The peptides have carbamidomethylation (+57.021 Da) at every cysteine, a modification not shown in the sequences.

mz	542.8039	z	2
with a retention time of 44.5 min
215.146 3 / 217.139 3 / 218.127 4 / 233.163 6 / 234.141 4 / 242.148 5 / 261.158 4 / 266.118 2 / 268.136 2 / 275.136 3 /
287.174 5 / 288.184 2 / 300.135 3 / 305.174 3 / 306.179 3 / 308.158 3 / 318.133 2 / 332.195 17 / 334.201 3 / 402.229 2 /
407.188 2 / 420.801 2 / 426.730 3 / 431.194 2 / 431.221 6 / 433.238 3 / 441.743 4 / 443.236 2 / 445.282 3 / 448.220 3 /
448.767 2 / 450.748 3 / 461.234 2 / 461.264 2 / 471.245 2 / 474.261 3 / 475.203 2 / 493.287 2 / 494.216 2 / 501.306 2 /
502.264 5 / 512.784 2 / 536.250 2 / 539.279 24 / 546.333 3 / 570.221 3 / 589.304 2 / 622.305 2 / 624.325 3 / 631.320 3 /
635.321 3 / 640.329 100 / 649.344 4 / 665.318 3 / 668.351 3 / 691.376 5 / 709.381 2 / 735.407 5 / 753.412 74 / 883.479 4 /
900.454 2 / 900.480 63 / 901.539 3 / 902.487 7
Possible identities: {"ALFLTSFASK": "99%"}
PTMs: none
Formula: C52H81N11O14
Calculated mass: 1083.5964 Da
Precursor error: -2.9 ppm
Share of listed intensity explained: 70%
Cleavages seen: 5 of 9
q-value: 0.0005
Taxon: Caulobacter vibrioides
Precursor neutral mass: 1083.593 Da
Residues the ladder does not order: A1-L2, S6-A8, S9-K10
Marked peaks: 234.141 (y2) | 539.279 (y5) | 640.329 (y6) | 753.412 (y7) | 900.480 (y8) | 450.748 (y8^2+) | 332.195 (b3) | 445.282 (b4) | 546.333 (b5) | 287.174 (y3-H2O) | 735.407 (y7-H2O) | 441.743 (y8-H2O^2+) | 233.163 (LF-CO internal) | 261.158 (LF internal) | 407.188 (TSFA internal)

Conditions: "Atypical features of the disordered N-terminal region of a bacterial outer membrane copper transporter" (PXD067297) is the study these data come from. Sample: Caulobacter vibrioides NA1000. Experimental condition: strain: NA1000; medium: PYE. Digestion protease: trypsin. The instrument in this experiment was timsTOF Pro.